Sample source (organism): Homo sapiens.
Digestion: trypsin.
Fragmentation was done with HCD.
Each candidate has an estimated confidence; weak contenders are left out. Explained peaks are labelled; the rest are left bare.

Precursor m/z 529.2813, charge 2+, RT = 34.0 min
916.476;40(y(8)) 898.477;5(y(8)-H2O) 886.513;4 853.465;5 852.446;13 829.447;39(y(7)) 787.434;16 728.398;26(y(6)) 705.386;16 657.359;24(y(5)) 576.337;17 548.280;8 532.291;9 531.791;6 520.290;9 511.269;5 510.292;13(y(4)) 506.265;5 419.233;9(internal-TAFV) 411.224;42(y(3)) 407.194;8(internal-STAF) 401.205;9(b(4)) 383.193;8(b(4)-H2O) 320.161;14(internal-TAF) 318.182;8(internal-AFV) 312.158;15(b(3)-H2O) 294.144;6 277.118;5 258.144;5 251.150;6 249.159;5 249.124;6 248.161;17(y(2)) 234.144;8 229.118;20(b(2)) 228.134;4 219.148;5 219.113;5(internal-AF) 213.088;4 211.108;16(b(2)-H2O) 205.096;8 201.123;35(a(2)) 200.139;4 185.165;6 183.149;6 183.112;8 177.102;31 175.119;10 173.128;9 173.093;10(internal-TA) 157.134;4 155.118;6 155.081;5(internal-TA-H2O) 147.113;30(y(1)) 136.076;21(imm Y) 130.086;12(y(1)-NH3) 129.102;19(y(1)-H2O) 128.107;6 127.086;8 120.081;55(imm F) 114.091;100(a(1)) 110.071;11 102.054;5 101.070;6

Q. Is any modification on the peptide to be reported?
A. Yes, modified as follows: acetylation on the N-terminus.

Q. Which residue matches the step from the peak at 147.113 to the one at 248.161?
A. They sit 101.048 apart, and that matches threonine (T) (residue mass 101.048).

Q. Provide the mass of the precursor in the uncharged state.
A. The value is 1056.548 Da, the product of (m/z − 1.00728) and 2.

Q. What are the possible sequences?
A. {"(ac)-VSTAFVYTK": "99%"}

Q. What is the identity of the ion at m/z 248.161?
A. m/z 248.161: y(2), the last 2 residues (TK), charge 1+.

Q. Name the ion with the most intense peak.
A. Ion: a(1). m/z: 114.091. Corresponds to the first residue (V), charge 1+, minus CO.

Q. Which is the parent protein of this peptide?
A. Apolipoprotein B-100 (APOB, P04114), residues 3704 to 3712.